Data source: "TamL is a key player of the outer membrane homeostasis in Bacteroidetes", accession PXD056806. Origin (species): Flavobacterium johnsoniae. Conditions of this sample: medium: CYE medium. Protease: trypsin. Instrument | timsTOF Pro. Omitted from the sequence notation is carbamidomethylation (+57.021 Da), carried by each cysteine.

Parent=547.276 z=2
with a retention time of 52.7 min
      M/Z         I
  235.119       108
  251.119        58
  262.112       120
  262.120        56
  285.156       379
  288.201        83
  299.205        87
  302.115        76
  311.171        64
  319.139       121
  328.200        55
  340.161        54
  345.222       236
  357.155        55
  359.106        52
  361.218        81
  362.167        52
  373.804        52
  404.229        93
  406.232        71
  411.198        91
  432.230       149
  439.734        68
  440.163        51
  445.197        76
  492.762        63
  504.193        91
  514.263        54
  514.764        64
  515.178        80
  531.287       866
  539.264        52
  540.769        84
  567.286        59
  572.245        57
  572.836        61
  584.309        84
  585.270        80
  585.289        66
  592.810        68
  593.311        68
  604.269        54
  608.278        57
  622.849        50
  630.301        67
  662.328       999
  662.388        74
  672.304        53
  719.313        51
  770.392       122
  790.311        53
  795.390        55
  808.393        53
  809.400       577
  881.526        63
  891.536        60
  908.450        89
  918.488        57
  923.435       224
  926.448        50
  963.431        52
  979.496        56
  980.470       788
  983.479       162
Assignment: IGNFMADGIR
Conf.: secure, 99%
Formula: C47H76N14O14S; Calculated mass: 1092.5386 Da; Matched intensity: 58%; Backbone bonds with an ion: 7 of 9; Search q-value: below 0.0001; Observed mass: 1092.537 Da; Order not shown by the fragments: A6-D7, I9-R10
What each peak is:
m/z 662.328: y6
m/z 531.287: y5
m/z 980.470: y9
m/z 809.400: y7
m/z 285.156: b3
m/z 345.222: y3
m/z 923.435: y8
m/z 432.230: b4
m/z 319.139: internal GNF
m/z 404.229: a4
m/z 288.201: y2
m/z 262.120: internal NF
m/z 328.200: y3-NH3
m/z 514.263: y5-NH3
m/z 963.431: y9-NH3